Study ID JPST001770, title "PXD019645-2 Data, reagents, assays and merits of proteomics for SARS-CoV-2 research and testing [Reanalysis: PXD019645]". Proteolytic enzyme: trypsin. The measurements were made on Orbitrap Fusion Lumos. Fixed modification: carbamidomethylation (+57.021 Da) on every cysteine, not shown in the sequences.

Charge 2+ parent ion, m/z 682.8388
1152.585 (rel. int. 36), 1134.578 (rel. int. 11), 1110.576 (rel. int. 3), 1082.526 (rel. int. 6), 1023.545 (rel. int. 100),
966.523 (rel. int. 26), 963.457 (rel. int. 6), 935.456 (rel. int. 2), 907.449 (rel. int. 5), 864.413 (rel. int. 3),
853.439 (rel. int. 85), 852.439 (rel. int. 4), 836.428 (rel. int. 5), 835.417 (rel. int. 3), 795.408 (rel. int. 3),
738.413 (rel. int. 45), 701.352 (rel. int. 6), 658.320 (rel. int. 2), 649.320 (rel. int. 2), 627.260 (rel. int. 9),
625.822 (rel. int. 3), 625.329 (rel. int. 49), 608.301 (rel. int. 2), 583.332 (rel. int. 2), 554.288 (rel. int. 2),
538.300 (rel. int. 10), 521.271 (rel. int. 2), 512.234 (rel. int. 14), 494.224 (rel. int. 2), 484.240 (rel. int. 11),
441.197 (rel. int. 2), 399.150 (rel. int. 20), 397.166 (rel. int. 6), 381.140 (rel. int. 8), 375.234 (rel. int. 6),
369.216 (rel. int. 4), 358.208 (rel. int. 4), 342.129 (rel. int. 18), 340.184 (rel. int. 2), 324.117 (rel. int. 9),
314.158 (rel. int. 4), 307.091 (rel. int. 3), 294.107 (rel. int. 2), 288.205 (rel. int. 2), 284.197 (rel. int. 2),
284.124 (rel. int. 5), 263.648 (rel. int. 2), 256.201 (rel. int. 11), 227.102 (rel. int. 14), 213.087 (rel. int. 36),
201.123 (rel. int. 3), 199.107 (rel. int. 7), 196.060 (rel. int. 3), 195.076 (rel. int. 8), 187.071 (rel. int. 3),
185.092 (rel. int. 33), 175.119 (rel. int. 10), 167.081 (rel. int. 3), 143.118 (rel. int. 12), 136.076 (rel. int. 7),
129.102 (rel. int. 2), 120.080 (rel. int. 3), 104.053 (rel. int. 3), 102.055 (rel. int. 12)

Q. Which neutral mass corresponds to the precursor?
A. With 1.00728 as the proton mass, (m/z − 1.00728) × 2 = 1363.663 Da.

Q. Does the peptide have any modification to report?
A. Nope.

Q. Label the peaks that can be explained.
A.
immonium E: 102.06
immonium Y: 136.08
y_1: 175.12
a_2: 185.09
int. EG: 187.07
b_2-H2O: 195.08
int. PE-CO: 199.11
int. IS: 201.12
b_2: 213.09
int. PE: 227.10
int. PEG: 284.12
y_2: 288.21
b_3-H2O: 324.12
b_3: 342.13
y_3-NH3: 358.21
y_3: 375.23
b_4-H2O: 381.14
b_4: 399.15
a_5: 484.24
b_5-H2O: 494.22
b_5: 512.23
y_4-NH3: 521.27
y_4: 538.30
y_5-NH3: 608.30
y_5: 625.33
b_6: 627.26
y_6: 738.41
y_7: 853.44
y_8: 966.52
y_9: 1023.55
y_10-H2O: 1134.58
y_10: 1152.59

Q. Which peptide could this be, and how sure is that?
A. DPEGLDISYSLR - high, 99%

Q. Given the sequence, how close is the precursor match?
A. Using the theoretical m/z of 682.8383, one obtains an error of +0.8 ppm.

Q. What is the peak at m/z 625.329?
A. m/z 625.329 is due to y_5, that is, the last 5 residues (SYSLR), charge 1+.